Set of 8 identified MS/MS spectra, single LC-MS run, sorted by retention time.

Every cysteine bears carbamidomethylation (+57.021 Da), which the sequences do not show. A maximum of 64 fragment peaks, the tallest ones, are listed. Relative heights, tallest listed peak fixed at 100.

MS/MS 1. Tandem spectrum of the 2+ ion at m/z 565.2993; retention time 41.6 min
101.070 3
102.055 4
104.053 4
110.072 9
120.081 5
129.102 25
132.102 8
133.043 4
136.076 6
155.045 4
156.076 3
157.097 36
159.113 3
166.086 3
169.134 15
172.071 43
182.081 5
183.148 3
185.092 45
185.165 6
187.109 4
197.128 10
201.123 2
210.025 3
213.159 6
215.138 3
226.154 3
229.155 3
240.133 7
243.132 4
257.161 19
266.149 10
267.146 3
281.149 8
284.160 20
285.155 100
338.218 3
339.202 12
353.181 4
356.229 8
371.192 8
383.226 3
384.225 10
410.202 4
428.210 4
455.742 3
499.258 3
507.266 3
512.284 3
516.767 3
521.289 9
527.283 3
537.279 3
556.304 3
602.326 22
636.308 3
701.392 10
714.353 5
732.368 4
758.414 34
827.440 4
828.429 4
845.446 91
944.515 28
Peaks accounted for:
845.446 → y8
185.092 → b2
157.097 → a2
758.414 → y7
944.515 → y9
602.326 → y5
284.160 → b3
169.134 → int PV-CO
266.149 → b3-H2O
197.128 → int PV
701.392 → y6
521.289 → y10++
132.102 → y1
371.192 → b4
353.181 → b4-H2O
187.109 → int VS
827.440 → y8-H2O
102.055 → Imm-E
428.210 → b5
243.132 → y2-H2O
410.202 → b5-H2O
159.113 → int VS-CO
527.283 → b6
512.284 → y10-H2O++
499.258 → b10++
101.070 → Imm-Q
Likeliest peptide: SPVSGVGRQEL as its M+1 isotope
Reliability: 90%

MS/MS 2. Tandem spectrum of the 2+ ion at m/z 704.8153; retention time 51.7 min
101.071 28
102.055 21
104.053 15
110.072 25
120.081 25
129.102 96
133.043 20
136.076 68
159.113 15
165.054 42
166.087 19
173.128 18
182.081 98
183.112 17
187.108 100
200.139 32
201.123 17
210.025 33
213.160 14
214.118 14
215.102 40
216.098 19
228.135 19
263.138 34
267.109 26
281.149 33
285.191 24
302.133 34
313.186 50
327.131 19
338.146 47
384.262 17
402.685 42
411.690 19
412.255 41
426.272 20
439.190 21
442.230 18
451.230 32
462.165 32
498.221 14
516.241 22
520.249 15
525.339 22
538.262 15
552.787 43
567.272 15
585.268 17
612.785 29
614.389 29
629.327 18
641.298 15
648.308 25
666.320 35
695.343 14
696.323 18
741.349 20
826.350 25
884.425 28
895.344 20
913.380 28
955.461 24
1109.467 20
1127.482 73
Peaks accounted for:
182.081 → y1
1127.482 → b10
136.076 → Imm-Y
338.146 → b3
666.320 → b6
263.138 → y2-H2O
302.133 → int SVD
281.149 → y2
462.165 → int CSVD
451.230 → b4
913.380 → b8
101.071 → Imm-Q
267.109 → b2
826.350 → b7
110.072 → Imm-H
648.308 → b6-H2O
102.055 → a1
133.043 → Imm-C(cam)
1109.467 → b10-H2O
520.249 → b5-H2O
538.262 → b5
498.221 → b9-NH3++
Likeliest peptide: EHALSQCSVDVY as its M+1 isotope
Reliability: 99%

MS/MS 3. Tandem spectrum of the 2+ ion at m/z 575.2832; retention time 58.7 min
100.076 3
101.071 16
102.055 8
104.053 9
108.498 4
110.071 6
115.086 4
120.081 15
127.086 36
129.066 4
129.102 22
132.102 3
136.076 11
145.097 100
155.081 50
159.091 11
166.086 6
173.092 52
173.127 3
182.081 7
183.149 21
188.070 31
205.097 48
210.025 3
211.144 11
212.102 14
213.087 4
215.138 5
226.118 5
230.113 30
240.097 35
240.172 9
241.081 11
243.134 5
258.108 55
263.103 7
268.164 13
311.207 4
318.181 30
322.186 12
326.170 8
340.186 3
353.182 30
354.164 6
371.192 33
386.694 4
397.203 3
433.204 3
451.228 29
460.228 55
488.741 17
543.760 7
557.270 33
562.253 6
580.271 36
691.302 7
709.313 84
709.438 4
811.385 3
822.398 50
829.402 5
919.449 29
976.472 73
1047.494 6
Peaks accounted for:
145.097 → a2
709.313 → y5
976.472 → y8
460.228 → y7++
173.092 → b2
822.398 → y6
155.081 → b2-H2O
580.271 → y4
230.113 → b3
919.449 → y7
451.228 → y3
183.149 → int PL-CO
488.741 → y8++
101.071 → int AG-CO
120.081 → Imm-F
212.102 → b3-H2O
268.164 → int GPL
322.186 → y2
211.144 → int PL
102.055 → Imm-E
691.302 → y5-H2O
166.086 → y1
215.138 → int LE-CO
226.118 → int AGP
243.134 → int LE
129.066 → int AG
340.186 → int PLE
Likeliest peptide: TAGPLEEERF as its M+1 isotope
Reliability: 99%

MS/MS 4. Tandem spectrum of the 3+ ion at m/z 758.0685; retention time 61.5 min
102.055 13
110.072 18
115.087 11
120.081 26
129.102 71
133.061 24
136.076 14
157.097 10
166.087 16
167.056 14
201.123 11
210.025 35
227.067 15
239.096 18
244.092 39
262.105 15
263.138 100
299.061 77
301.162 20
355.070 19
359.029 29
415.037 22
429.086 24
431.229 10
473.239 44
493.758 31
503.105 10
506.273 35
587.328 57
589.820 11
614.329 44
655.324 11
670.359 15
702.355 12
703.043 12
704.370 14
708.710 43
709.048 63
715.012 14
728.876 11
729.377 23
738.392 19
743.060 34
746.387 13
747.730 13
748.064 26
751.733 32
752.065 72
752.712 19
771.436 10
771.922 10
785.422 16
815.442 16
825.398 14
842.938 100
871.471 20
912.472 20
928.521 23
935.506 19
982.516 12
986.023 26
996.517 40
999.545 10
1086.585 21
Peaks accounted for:
842.938 → b16++
263.138 → y2
752.065 → parent-NH3+++
587.328 → y5
996.517 → b19-NH3++
751.733 → parent-H2O+++
493.758 → b9++
120.081 → Imm-F
986.023 → y18++
928.521 → y8
729.377 → b14++ isotope
1086.585 → y10
301.162 → b3
912.472 → b17-NH3++
871.471 → y16++
935.506 → y17++
785.422 → b15++
166.087 → y1
815.442 → y7
982.516 → y9-NH3
702.355 → y6
728.876 → b14++
999.545 → y9
431.229 → y4
771.922 → y14++
Likeliest peptide: SGRTQAQTRQASALIDRPAPF as its M+1 isotope
Reliability: 99%

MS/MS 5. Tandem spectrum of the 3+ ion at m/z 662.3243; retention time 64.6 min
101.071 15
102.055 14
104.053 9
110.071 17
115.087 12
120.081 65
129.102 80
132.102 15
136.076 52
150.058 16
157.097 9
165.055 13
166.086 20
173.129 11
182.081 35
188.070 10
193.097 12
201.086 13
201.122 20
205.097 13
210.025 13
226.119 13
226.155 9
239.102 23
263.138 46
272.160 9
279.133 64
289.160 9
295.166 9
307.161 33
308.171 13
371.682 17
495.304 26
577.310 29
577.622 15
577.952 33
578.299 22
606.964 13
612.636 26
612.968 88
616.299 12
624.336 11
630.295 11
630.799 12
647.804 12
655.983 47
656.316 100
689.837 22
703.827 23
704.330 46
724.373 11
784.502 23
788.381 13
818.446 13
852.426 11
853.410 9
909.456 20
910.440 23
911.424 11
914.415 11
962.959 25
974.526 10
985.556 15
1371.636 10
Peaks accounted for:
656.316 → parent-NH3+++ isotope
120.081 → Imm-F
655.983 → parent-NH3+++
704.330 → b14++ isotope
307.161 → b6++
577.310 → y5
703.827 → b14++
166.086 → y1
909.456 → y9
371.682 → b7++
101.071 → Imm-Q
102.055 → Imm-E
630.799 → b13++ isotope
630.295 → b13++
724.373 → y6
852.426 → y8
289.160 → y5++
Likeliest peptide: RGGARDEQGFGGAFPARSF as its M+2 isotope
Reliability: 90%

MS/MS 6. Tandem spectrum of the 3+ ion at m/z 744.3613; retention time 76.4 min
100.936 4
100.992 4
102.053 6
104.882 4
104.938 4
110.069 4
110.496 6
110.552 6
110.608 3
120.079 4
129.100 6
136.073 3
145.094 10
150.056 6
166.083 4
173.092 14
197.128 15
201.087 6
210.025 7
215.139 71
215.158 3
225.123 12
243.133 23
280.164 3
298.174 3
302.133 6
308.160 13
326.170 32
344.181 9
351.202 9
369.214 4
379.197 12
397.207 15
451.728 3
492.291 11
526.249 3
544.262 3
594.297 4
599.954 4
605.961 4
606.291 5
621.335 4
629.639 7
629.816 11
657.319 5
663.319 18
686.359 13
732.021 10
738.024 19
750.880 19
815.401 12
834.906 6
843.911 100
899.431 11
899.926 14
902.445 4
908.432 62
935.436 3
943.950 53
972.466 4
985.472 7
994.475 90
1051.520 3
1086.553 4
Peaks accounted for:
843.911 → y15++
994.475 → y18++
215.139 → a2
908.432 → y16++
943.950 → y17++
326.170 → b3-H2O
243.133 → b2
750.880 → y13++
738.024 → parent-H2O+++
663.319 → y18+++
397.207 → b4-H2O
899.926 → y16-NH3++
173.092 → int TA
686.359 → y12++
225.123 → b2-H2O
815.401 → y14++
492.291 → y4
899.431 → y16-H2O++
629.816 → y11++
344.181 → b3
629.639 → y17+++
985.472 → y18-H2O++
302.133 → int TAE
834.906 → y15-H2O++
201.087 → int AE
102.053 → a1
594.297 → y10++
110.069 → Imm-H
621.335 → y5
902.445 → y8
166.083 → y1
120.079 → Imm-F
544.262 → b5
451.728 → y8++
935.436 → y17-NH3++
526.249 → b5-H2O
Likeliest peptide: ELTAEGEEIAREGSHEARVF as its M+1 isotope
Reliability: 99%

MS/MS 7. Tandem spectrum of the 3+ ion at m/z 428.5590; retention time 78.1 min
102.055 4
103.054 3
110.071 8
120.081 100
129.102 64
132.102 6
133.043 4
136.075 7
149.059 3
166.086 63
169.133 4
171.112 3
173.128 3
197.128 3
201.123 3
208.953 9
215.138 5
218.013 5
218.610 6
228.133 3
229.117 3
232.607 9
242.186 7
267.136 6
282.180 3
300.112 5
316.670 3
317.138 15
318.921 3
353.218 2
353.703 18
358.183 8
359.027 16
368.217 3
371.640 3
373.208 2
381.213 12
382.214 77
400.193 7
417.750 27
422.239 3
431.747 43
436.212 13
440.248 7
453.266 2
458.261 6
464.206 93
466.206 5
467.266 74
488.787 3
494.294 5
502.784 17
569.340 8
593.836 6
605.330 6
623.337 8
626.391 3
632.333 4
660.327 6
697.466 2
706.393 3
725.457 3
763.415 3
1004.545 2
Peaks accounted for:
120.081 → Imm-F
464.206 → b3
166.086 → y1
317.138 → b2
436.212 → a3
381.213 → y3
232.607 → b3++
623.337 → y5
660.327 → b5
458.261 → int EIKS
605.330 → y5-H2O
300.112 → b2-NH3
494.294 → y4
632.333 → a5
102.055 → Imm-E
133.043 → a1
Likeliest peptide: CRFPVEIKSF as its M+1 isotope
Reliability: 99%

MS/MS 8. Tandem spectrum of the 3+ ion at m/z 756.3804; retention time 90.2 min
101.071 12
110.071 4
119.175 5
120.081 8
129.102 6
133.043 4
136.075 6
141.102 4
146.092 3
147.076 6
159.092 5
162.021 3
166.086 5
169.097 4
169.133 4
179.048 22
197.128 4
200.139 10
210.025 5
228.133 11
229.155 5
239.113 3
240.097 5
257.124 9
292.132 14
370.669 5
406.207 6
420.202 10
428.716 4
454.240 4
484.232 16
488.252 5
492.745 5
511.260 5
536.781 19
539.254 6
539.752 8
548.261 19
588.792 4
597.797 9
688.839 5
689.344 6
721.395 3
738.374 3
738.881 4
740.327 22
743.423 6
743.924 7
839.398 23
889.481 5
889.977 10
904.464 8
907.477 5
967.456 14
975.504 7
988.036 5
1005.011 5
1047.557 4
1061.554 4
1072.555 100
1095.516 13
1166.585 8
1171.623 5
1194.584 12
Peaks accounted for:
1072.555 → y9
839.398 → b9
740.327 → b8
536.781 → y9++
548.261 → b11++
484.232 → b10++
967.456 → b10
1095.516 → b11
101.071 → Imm-Q
1194.584 → b12
228.133 → int VQ
420.202 → b9++
200.139 → int VQ-CO
257.124 → int QQ
597.797 → b12++
904.464 → y7
1166.585 → a12
539.752 → b11-NH3++
120.081 → Imm-F
975.504 → y8
539.254 → b11-H2O++
166.086 → y1
1171.623 → y10
511.260 → int PAGER
159.092 → Imm-W
488.252 → y8++
370.669 → b8++
169.097 → int PA
197.128 → int VP
141.102 → int PA-CO
169.133 → int VP-CO
588.792 → b12-H2O++
Likeliest peptide: GGERGGPEVQQVPAGERPLWF as its M+1 isotope
Reliability: 90%

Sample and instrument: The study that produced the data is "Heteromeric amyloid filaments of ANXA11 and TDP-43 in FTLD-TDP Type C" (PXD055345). Organism: Homo sapiens. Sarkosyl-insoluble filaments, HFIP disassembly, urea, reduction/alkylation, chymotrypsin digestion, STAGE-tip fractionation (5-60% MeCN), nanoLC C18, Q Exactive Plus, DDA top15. Sample details: material: prefrontal cortex, sarkosyl-insoluble filament extract; clinical group: FTLD-TDP type C; extract: sarkosyl-insoluble, chymotrypsin digest; fraction: 1. Digestion of the proteins employed chymotrypsin. Instrument: Q Exactive Plus, HCD.